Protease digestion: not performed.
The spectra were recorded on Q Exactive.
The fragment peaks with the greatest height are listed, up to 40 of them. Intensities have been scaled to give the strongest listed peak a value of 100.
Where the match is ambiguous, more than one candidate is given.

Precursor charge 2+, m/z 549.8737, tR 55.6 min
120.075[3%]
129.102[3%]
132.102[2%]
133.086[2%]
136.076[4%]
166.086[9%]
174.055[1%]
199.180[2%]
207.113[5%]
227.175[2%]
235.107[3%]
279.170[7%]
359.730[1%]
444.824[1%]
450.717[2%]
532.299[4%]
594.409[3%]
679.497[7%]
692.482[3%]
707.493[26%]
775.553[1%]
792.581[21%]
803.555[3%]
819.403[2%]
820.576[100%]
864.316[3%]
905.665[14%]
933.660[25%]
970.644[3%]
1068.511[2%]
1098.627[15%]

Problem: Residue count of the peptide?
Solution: Number of residues: 9.

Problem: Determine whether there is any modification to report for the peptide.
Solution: No reportable modification.

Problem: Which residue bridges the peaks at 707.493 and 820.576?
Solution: A difference of 113.083 is observed; it matches leucine or isoleucine (L/I), residue mass 113.084.

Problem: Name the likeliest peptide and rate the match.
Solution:
#1 KPRIVLLIF 99%

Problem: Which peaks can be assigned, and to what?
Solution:
166.09,y1
279.17,y2
970.64,y8
594.41,b5
707.49,b6
820.58,b7
933.66,b8
803.56,b7-NH3
679.50,a6
792.58,a7
905.67,a8
199.18,LL-CO internal
227.18,LL internal
692.48,PRIVLL internal

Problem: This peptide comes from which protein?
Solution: TATA-box-binding protein (TBP, P20226), residues 297 to 305; number of other genes with the same peptide: 1.